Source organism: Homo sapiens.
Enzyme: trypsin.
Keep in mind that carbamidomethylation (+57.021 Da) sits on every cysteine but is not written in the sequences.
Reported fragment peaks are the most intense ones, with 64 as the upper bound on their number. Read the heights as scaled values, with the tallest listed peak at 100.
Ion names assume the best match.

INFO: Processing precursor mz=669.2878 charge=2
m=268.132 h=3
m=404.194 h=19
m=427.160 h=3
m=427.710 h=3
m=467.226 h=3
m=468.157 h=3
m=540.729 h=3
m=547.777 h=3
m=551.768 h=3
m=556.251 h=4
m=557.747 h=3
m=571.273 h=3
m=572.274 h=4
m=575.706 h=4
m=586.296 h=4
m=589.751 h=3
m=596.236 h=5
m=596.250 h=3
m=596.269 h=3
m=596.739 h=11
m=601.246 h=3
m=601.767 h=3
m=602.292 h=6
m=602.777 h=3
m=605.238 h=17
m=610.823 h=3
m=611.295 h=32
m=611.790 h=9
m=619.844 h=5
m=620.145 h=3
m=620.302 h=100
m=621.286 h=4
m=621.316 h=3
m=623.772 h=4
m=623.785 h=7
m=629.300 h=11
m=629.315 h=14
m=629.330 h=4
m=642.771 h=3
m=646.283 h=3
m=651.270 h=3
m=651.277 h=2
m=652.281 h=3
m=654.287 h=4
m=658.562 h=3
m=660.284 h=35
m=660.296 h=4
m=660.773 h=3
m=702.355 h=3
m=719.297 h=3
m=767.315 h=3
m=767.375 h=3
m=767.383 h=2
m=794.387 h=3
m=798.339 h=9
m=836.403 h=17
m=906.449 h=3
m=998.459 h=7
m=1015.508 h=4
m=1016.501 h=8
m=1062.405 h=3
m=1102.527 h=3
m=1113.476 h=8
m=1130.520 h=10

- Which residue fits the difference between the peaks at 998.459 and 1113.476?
  Gap 115.017: aspartate (D), residue mass 115.027.

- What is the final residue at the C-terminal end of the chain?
  K = lysine.

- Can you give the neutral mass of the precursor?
  First m/z − 1.00728, then × 2: 1336.561 Da.

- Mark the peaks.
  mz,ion
404.194,y3 +PCK
798.339,y6 +ARS(ph)
998.459,y8 +SI
1113.476,y9 +D
427.160,b4
767.383,b7 +IAR
596.236,b10^2 +S(ph)PC
629.315,y5-H3PO4
1015.508,y9-H3PO4
1102.527,y10-H3PO4
551.768,y10-H3PO4^2
836.403,b8-H3PO4
467.226,b9-H3PO4^2
620.302,prec-H3PO4^2
660.284,prec-H2O^2
660.773,prec-NH3^2

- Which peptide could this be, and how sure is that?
  HSDSIARS(ph)PCK
Estimated confidence: 99%
Alternatives: none close